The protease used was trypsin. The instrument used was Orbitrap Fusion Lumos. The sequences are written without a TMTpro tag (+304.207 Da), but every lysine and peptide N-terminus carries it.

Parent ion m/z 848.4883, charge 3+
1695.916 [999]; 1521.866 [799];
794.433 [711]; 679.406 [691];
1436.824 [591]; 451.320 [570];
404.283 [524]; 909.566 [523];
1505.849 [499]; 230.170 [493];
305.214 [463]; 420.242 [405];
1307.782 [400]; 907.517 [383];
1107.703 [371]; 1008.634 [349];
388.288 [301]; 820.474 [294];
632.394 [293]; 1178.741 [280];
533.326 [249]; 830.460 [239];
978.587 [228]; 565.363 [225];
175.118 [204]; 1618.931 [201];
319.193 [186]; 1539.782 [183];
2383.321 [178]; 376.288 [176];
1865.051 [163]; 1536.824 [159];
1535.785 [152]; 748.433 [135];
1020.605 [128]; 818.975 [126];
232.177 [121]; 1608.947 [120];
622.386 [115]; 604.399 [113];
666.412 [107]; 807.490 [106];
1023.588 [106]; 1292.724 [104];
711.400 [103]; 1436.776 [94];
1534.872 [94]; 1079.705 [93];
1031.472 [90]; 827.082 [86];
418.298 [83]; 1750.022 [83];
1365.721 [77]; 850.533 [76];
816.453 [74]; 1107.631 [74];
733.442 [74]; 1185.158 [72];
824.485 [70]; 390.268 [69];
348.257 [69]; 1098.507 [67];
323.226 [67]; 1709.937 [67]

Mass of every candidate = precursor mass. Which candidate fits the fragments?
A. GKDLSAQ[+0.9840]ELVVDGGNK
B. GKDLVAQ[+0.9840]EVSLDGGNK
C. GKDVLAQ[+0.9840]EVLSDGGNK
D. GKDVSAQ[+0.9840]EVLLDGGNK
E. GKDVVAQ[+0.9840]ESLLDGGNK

Option E: GKDVVAQ[+0.9840]ESLLDGGNK. Matched b and y ions per candidate: 8 for A, 10 for B, 9 for C, 12 for D and 18 for E.

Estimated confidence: 99%
Explained peaks:
whole tag: 305.21
y1: 451.32
y2: 565.36
y3: 622.39
y4: 679.41
y5: 794.43
b10^2+: 818.98
y6: 907.52
b3: 909.57
b4: 1008.63
y7: 1020.61
a5: 1079.71
y8: 1107.63
b5: 1107.70
b6: 1178.74
b7: 1307.78
y10: 1365.72
b8: 1436.82
b9-H2O: 1505.85
b10-H2O: 1618.93
b11: 1750.02
b12: 1865.05